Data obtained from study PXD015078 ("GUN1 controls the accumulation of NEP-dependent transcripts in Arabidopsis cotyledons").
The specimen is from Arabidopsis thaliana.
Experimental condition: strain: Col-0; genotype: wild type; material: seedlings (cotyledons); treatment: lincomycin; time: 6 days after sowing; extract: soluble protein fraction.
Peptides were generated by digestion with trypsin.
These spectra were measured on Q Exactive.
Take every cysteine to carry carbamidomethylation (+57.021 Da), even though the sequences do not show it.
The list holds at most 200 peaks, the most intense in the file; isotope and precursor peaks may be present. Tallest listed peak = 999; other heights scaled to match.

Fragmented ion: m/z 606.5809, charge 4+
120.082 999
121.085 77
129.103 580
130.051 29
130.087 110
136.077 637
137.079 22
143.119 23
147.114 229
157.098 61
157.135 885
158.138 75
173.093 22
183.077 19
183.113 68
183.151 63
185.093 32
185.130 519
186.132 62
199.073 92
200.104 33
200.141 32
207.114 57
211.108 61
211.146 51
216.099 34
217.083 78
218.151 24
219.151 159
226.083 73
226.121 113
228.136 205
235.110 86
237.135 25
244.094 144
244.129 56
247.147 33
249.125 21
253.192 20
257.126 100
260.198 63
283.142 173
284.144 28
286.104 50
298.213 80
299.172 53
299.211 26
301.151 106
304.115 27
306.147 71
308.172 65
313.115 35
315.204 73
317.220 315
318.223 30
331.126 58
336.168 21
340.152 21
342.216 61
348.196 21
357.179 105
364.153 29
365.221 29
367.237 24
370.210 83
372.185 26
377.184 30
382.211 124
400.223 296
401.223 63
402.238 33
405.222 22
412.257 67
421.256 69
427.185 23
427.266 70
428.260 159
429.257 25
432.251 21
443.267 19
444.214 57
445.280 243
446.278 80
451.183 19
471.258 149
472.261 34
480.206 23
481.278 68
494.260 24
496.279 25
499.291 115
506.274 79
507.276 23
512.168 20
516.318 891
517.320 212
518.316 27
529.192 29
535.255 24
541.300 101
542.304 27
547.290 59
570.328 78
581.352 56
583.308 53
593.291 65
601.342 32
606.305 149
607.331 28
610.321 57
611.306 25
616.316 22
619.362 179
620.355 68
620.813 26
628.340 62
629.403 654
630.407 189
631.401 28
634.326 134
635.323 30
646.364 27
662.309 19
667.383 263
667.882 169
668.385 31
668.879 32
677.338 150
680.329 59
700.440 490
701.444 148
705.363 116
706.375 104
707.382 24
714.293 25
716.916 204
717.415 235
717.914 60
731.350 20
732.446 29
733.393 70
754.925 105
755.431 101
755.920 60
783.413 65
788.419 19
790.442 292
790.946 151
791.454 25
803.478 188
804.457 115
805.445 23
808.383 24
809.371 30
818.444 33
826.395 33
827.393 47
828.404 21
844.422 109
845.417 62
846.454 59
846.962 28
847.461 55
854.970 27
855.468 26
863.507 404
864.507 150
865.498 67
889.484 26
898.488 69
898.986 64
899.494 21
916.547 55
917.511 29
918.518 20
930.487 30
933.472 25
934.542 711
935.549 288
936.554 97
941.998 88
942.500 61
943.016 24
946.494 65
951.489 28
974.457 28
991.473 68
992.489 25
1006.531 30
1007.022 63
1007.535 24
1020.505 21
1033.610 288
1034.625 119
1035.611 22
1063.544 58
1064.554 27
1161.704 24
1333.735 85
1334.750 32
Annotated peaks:
120.082,imm F
121.085,imm F isotope
129.103,y1-H2O
130.087,y1-NH3
136.077,imm Y
137.079,imm Y isotope
147.114,y1
157.098,int VG
157.135,a2
158.138,a2 isotope
185.130,b2
186.132,b2 isotope
199.073,int ES-H2O
200.104,int AQ
200.141,int LN-CO
207.114,int AY-CO
216.099,int NE-CO
217.083,int ES
219.151,int FV-CO
226.083,int NE-H2O
228.136,int LN
235.110,int AY
244.094,int NE
244.129,int DK
247.147,int FV
257.126,int AQG
260.198,y2
286.104,int ESS-H2O
298.213,b3
299.172,int QGL
299.211,y3-H2O
301.151,int GDK
304.115,int ESS
306.147,int AYA
313.115,int NES-H2O
315.204,y6^2
317.220,y3
318.223,y3 isotope
331.126,int NES
342.216,y7-NH3^2
348.196,int YAL
357.179,int LNE
364.153,int SEF
370.210,int LAQG
400.223,int VGDK
401.223,int VGDK isotope
412.257,b4
427.266,y4-H2O
428.260,y4-NH3
432.251,y8^2
444.214,int LNES
445.280,y4
451.183,int SSEF
499.291,y5-NH3
516.318,y5
517.320,y5 isotope
541.300,b5
542.304,b5 isotope
581.352,y11^2
610.321,b6-H2O
611.306,b6-NH3
628.340,b6
629.403,y6
630.407,y6 isotope
667.383,y13^2
667.882,y13^2 isotope
668.385,y13^2 2nd isotope
700.440,y7
701.444,y7 isotope
716.916,y14^2
717.415,y14^2 isotope
717.914,y14^2 2nd isotope
790.442,y15^2
790.946,y15^2 isotope
791.454,y15^2 2nd isotope
826.395,b8-H2O
827.393,b8-NH3
844.422,b8
846.454,y16-NH3^2
846.962,y16-NH3^2 isotope
847.461,y16-NH3^2 2nd isotope
854.970,y16^2
855.468,y16^2 isotope
863.507,y8
864.507,y8 isotope
889.484,y17-H2O^2
898.488,y17^2
898.986,y17^2 isotope
899.494,y17^2 2nd isotope
917.511,y9-NH3
918.518,y9-NH3 isotope
934.542,y9
935.549,y9 isotope
936.554,y9 2nd isotope
941.998,y18^2
942.500,y18^2 isotope
974.457,b9-NH3
991.473,b9
1006.531,y19^2
1033.610,y10
1063.544,y20^2
1161.704,y11
1333.735,y13
1334.750,y13 isotope
Top candidate: AILNESSEFVGDKVAYALAQGLK (prob. 0.99)
Mods: none | Chemical formula: C109H175N27O35 | Theoretical neutral mass: 2422.2744 Da | Precursor error: +8.3 ppm | Cleavages seen: 20 of 22 | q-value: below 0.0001 | Protein: Triosephosphate isomerase, cytosolic (CTIMC, P48491) | Order taken from the database: A1-I2, G11-D12